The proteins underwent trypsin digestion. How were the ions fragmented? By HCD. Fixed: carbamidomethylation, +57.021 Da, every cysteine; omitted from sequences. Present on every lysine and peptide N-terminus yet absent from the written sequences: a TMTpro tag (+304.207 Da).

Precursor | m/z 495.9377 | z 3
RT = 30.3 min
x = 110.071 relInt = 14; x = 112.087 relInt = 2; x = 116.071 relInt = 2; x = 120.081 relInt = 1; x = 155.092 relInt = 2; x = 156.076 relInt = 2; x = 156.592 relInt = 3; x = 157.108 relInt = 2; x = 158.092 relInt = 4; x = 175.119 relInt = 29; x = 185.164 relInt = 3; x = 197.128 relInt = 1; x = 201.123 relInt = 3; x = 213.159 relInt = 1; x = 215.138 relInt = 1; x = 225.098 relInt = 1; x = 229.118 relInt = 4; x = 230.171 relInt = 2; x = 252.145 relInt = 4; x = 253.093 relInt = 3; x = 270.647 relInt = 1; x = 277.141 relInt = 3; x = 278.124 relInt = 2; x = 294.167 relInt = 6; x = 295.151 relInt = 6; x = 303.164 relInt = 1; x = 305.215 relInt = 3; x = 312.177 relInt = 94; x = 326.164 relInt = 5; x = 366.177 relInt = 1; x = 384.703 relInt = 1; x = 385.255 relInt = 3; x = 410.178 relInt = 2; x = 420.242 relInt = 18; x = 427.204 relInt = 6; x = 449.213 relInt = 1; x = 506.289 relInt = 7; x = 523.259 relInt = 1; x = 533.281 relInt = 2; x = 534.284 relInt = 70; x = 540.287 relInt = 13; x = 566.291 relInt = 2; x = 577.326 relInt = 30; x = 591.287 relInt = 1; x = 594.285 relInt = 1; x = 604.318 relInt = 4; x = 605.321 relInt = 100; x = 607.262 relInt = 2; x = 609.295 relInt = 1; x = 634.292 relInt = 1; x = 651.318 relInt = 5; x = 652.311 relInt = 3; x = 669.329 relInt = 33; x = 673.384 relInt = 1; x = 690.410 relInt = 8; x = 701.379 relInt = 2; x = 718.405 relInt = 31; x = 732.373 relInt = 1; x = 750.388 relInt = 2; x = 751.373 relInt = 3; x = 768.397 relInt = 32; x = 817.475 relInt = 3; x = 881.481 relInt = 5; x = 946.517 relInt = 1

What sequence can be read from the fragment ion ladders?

The precursor has m/z 495.9377 and charge 3+, which gives a neutral mass of 1484.791 Da.

y ladder, starting at 19.018 for water plus a proton, read from the C-terminus:
y1 175.119: +156.101 = R
y2 312.177: +137.058 = H
y3 427.204: +115.027 = D
y4 540.287: +113.083 = L/I
y5 669.329: +129.042 = E
y6 768.397: +99.068 = V
y7 881.481: +113.084 = L/I
Going from the last y ion to the whole peptide (MH+): 604.32 = possibly H + Y, or N + W, after taking off the terminal +304.21 (order not shown)

b ions, from the N-terminus, starting at a proton (1.007):
b1 420.242: +419.235 = D with the terminal +304.21
b2 534.284: +114.042 = N
b3 605.321: +71.037 = A
b4 718.405: +113.084 = L/I
b5 817.475: +99.070 = V
b6 946.517: +129.042 = E

Calculated mass 1484.791 Da; matched peptide DNALVELDHR. The ladders do not distinguish L from I.

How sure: firm, 99%
What each peak is: [(175.119, "y1 +R"), (312.177, "y2 +H"), (156.592, "y2++"), (427.204, "y3 +D"), (540.287, "y4 +L"), (270.647, "y4++"), (669.329, "y5 +E"), (768.397, "y6 +V"), (384.703, "y6++"), (881.481, "y7 +L"), (420.242, "b1 +D"), (534.284, "b2 +N"), (605.321, "b3 +A"), (718.405, "b4 +L"), (817.475, "b5 +V"), (946.517, "b6 +E"), (157.108, "y1-H2O"), (158.092, "y1-NH3"), (294.167, "y2-H2O"), (295.151, "y2-NH3"), (410.178, "y3-NH3"), (523.259, "y4-NH3"), (651.318, "y5-H2O"), (326.164, "y5-H2O++"), (750.388, "y6-H2O"), (751.373, "y6-NH3"), (701.379, "b4-NH3"), (506.289, "a2"), (577.326, "a3"), (690.410, "a4"), (185.164, "int. LV-CO"), (201.123, "int. VE-CO"), (213.159, "int. LV"), (225.098, "int. DH-CO"), (229.118, "int. VE"), (253.093, "int. DH"), (366.177, "int. LDH"), (110.071, "imm. H"), (112.087, "imm. R-NH3"), (305.215, "tag ion")]